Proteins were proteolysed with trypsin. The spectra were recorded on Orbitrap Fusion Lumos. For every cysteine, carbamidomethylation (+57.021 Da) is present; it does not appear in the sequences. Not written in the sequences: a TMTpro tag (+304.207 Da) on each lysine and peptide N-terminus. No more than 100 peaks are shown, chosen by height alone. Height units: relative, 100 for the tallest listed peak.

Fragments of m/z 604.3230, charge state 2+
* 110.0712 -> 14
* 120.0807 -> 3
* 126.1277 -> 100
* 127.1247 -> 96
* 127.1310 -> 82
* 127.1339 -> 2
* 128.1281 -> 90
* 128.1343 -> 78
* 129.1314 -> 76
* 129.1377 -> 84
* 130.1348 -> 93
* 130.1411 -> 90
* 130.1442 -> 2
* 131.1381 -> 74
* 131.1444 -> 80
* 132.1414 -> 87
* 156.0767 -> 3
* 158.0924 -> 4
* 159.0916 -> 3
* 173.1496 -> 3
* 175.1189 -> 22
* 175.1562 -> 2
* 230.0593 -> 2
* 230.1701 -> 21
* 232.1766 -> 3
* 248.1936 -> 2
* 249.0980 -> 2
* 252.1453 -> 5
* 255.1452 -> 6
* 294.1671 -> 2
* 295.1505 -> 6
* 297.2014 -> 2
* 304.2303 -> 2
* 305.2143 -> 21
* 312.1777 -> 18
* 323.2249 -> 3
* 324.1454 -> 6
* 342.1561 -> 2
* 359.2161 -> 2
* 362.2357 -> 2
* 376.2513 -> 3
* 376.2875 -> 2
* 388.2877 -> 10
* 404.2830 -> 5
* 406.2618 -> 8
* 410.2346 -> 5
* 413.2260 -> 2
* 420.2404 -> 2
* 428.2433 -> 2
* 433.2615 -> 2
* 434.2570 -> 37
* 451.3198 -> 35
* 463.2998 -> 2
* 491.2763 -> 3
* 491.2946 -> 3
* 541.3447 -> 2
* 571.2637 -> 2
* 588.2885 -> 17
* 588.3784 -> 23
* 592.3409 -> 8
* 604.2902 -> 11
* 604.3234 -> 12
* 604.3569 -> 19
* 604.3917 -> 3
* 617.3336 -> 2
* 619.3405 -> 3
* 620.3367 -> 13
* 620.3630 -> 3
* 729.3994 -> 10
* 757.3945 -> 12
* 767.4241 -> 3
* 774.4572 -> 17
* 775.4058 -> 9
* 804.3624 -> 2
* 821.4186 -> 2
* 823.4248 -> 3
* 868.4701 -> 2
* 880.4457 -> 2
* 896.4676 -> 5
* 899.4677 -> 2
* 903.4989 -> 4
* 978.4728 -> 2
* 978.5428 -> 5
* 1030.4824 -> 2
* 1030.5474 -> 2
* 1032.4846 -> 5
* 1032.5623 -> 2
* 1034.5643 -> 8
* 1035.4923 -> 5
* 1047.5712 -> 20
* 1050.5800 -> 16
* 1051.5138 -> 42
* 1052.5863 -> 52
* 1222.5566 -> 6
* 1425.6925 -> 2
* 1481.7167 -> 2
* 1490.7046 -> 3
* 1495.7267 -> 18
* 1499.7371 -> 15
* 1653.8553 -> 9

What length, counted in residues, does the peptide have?
Number of residues: 7.

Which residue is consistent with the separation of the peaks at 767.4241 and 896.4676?
The separation is 129.0435, consistent with glutamate (E) at residue mass 129.0426.

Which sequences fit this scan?
VTDFEHR
Confidence: very strong

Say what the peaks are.
110.07 -> imm H; 120.08 -> imm F; 126.13 -> reporter; 127.12 -> reporter; 127.13 -> reporter; 127.13 -> reporter; 128.13 -> reporter; 128.13 -> reporter; 129.13 -> reporter; 129.14 -> reporter; 130.13 -> reporter; 130.14 -> reporter; 130.14 -> reporter; 131.14 -> reporter; 131.14 -> reporter; 132.14 -> reporter; 158.09 -> y1-NH3; 175.12 -> y1; 294.17 -> y2-H2O; 295.15 -> y2-NH3; 305.21 -> intact tag; 312.18 -> y2; 376.29 -> a1; 404.28 -> b1; 571.26 -> y4-NH3; 588.29 -> y4; 604.32 -> p++; 620.36 -> b3; 767.42 -> b4; 804.36 -> y6; 868.47 -> a5; 896.47 -> b5

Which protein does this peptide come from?
ATP-dependent 6-phosphofructokinase, platelet type (Pfkp, Q9WUA3), residues 737 to 743.